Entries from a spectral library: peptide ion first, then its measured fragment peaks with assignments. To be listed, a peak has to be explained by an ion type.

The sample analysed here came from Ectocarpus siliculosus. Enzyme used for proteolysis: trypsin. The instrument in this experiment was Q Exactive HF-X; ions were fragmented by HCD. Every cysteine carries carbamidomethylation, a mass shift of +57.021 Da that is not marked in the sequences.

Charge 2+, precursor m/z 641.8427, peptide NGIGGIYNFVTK
<pre>
120.081=55.5 imm. F
129.103=28.0 y1-H2O
130.087=11.1 y1-NH3
136.076=33.9 imm. Y
144.077=15.6 a2
147.113=20.5 y1
172.072=100.0 b2
228.136=10.6 int GIG
248.162=13.8 y2
257.163=14.6 a3
267.145=6.8 b3-H2O
268.130=14.1 b3-NH3
285.156=48.9 b3
325.151=9.5 b4-NH3
347.229=8.2 y3
425.182=7.0 int YNF
494.301=7.5 y4
608.347=7.7 y5
771.409=20.0 y6
941.510=10.0 y8
998.531=58.0 y9
</pre>
ID confidence: secure, 99%

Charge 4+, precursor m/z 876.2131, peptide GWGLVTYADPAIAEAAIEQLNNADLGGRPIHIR
<pre>
243.133=3.8 int IE
244.107=15.1 b2
265.117=8.5 int TY
272.124=7.9 int AEA
282.180=6.1 int PAI
284.124=6.5 int ADP
301.128=35.6 b3
314.170=4.5 int IAE
343.159=4.2 int AEAA
350.132=5.4 int YAD
353.218=4.4 int PAIA
355.161=3.9 int ADPA
386.217=14.1 a4
414.211=16.4 b4
451.179=6.1 int TYAD
482.257=6.5 int PAIAE
485.286=16.6 a5
509.815=18.8 y9++
513.280=20.0 b5
553.297=5.6 int PAIAEA
596.318=3.9 b6-H2O
602.848=4.0 y11++
614.327=10.6 b6
635.401=5.0 y5
659.866=10.9 y12++
708.376=4.4 y13-NH3++
716.889=49.4 y13++
759.380=7.5 b7-H2O
773.431=39.8 y14++
777.389=6.4 b7
820.437=3.9 a8
828.946=15.9 y15-NH3++
830.423=4.9 b8-H2O
837.461=52.5 y15++
847.134=4.6 y24+++
847.462=9.7 y24+++ isotope
848.425=7.1 b8
892.975=10.9 y16-H2O++
893.473=16.5 y16-NH3++
901.981=100.0 y16++
950.014=6.3 y17-NH3++
958.525=62.5 y17++
963.455=10.6 b9
985.532=6.3 y18-NH3++
994.042=55.8 y18++
1018.629=11.5 y9
1021.043=5.8 y19-NH3++
1029.560=34.5 y19++
1085.567=5.5 y20-NH3++
1094.081=29.2 y20++
1113.530=6.4 b11-H2O
1121.097=6.0 y21-NH3++
1129.604=46.9 y21++
1131.546=30.7 b11
1186.149=10.6 y22++
1221.663=5.1 y23++
1244.628=15.0 b12
1270.186=32.3 y24++
1315.668=5.8 b13
1327.703=8.6 y25++
1363.223=9.0 y26++
1444.720=4.4 b14
1445.732=6.6 b14 isotope
1586.784=3.9 b16
</pre>
ID confidence: secure, 99%